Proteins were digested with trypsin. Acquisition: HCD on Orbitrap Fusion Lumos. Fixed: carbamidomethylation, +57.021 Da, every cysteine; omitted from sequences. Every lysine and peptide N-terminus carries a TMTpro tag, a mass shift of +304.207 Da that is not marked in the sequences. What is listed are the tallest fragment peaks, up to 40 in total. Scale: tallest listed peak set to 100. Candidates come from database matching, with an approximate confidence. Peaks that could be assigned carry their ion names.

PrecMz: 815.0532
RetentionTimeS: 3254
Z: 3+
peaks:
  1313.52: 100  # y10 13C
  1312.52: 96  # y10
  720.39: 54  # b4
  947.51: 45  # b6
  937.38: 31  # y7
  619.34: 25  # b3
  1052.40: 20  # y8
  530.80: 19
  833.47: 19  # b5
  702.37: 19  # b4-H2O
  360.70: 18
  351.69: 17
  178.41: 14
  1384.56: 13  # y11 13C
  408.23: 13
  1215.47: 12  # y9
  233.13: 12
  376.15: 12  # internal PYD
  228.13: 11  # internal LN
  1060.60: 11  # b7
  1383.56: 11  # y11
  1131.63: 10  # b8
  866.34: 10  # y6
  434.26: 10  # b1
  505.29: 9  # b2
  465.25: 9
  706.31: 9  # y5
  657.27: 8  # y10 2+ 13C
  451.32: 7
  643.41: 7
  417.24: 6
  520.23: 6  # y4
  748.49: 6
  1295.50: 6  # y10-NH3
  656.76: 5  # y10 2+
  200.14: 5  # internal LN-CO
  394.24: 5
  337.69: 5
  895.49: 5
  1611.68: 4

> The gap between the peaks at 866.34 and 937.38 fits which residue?
That is a gap of 71.04, so it matches alanine (A) (residue mass 71.04).

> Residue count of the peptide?
Its length is 18 residues.

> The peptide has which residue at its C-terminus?
Arginine, i.e. R.

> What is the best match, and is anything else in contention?
EANTLNLAPYDACWNACR
ID confidence: 0.99

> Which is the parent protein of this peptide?
Translation initiation factor eIF2B subunit gamma (EIF2B3, Q9NR50), residues 269 to 286.